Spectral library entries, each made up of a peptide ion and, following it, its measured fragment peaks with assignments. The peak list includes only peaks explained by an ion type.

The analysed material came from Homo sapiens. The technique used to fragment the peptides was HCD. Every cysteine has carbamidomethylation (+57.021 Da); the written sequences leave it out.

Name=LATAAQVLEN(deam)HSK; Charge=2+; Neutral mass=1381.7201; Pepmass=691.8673
110.072 / 144 (imm. H)
129.103 / 221 (y1-H2O+)
145.098 / 180 (int AT-CO)
147.113 / 130 (y1+)
155.082 / 156 (int AT-H2O)
157.134 / 253 (a2+)
173.093 / 355 (int AT)
185.129 / 344 (b2+)
200.104 / 196 (int AQ)
216.136 / 108 (y2-H2O+)
225.099 / 300 (int HS)
226.120 / 444 (int ATA-H2O)
234.146 / 259 (y2+)
244.131 / 192 (int ATA)
268.167 / 371 (b3-H2O+)
271.142 / 109 (int AAQ)
286.177 / 229 (b3+)
299.173 / 82 (int AQV)
315.168 / 174 (int ATAA)
339.204 / 347 (b4-H2O+)
353.194 / 399 (y3-H2O+)
357.216 / 99 (b4+)
371.205 / 1000 (y3+)
410.243 / 188 (b5-H2O+)
468.222 / 383 (y4-H2O+)
486.233 / 457 (y4+)
538.299 / 89 (b6-H2O+)
597.265 / 256 (y5-H2O+)
615.275 / 259 (y5+)
637.370 / 90 (b7-H2O+)
710.349 / 432 (y6-H2O+)
728.359 / 522 (y6+)
809.419 / 332 (y7-H2O+)
827.430 / 298 (y7+)
937.480 / 127 (y8-H2O+)
938.466 / 238 (y8-NH3+)
1008.509 / 235 (y9-H2O+)
1026.525 / 289 (y9+)
1079.552 / 88 (y10-H2O+)
1097.566 / 81 (y10+)
Confidence: confident, 99%

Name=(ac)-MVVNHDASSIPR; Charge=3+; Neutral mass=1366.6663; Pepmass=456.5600
110.071 / 386 (imm. H)
146.063 / 505 (a1+)
171.148 / 248 (int VV-CO)
173.128 / 89 (int SI-CO)
174.057 / 250 (b1+)
175.118 / 331 (y1+)
199.143 / 63 (int VV)
201.123 / 179 (int SI)
252.107 / 208 (int NH)
253.091 / 81 (int HD)
255.143 / 220 (y2-NH3+)
272.171 / 653 (y2+)
273.124 / 155 (b2+)
367.135 / 70 (int NHD)
385.253 / 93 (y3+)
441.723 / 1000 (y8++)
472.285 / 220 (y4+)
490.231 / 321 (y9-NH3++)
498.745 / 650 (y9++)
539.765 / 349 (y10-NH3++)
548.279 / 585 (y10++)
559.321 / 391 (y5+)
588.809 / 61 (y11-H2O++)
589.303 / 88 (y11-NH3++)
597.812 / 491 (y11++)
630.355 / 572 (y6+)
745.378 / 797 (y7+)
882.441 / 175 (y8+)
996.481 / 174 (y9+)
Confidence: confident, 99%

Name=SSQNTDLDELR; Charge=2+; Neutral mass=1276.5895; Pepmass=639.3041
147.077 / 109 (a2+)
157.061 / 97 (b2-H2O+)
158.093 / 65 (y1-NH3+)
175.072 / 121 (b2+)
175.120 / 385 (y1+)
198.088 / 85 (int SQ-H2O)
216.099 / 157 (int SQ)
243.111 / 99 (int QN)
245.077 / 48 (int DE)
271.177 / 74 (y2-NH3+)
285.120 / 123 (b3-H2O+)
288.204 / 960 (y2+)
303.130 / 44 (b3+)
358.163 / 38 (int LDE)
399.236 / 124 (y3-H2O+)
400.144 / 38 (b4-NH3+)
417.247 / 678 (y3+)
515.251 / 46 (y4-NH3+)
532.273 / 659 (y4+)
543.268 / 152 (y9-H2O++)
645.359 / 1000 (y5+)
743.360 / 38 (y6-NH3+)
760.386 / 679 (y6+)
843.425 / 65 (y7-H2O+)
861.434 / 537 (y7+)
957.468 / 220 (y8-H2O+)
958.455 / 456 (y8-NH3+)
975.477 / 717 (y8+)
1086.511 / 142 (y9-NH3+)
Confidence: confident, 99%

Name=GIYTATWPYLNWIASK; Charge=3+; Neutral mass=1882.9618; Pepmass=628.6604
129.102 / 271 (y1-H2O+)
130.087 / 142 (y1-NH3+)
136.076 / 1000 (imm. Y)
143.118 / 842 (a2+)
147.113 / 179 (y1+)
159.092 / 576 (imm. W)
171.114 / 117 (b2+)
201.123 / 139 (y4-NH3++)
228.134 / 123 (int LN)
233.129 / 196 (int PY-CO)
234.147 / 127 (y2+)
237.123 / 83 (int YT-CO)
247.108 / 104 (int YT-H2O)
261.123 / 167 (int PY)
265.120 / 112 (int YT)
301.131 / 133 (int NW)
305.182 / 210 (y3+)
414.215 / 196 (int LNW)
418.265 / 136 (y4+)
488.251 / 112 (b5-H2O+)
546.293 / 64 (y9++)
604.350 / 115 (y5+)
674.328 / 106 (int PYLNW)
718.394 / 142 (y6+)
831.476 / 156 (y7+)
994.538 / 72 (y8+)
1091.597 / 175 (y9+)
Confidence: confident, 99%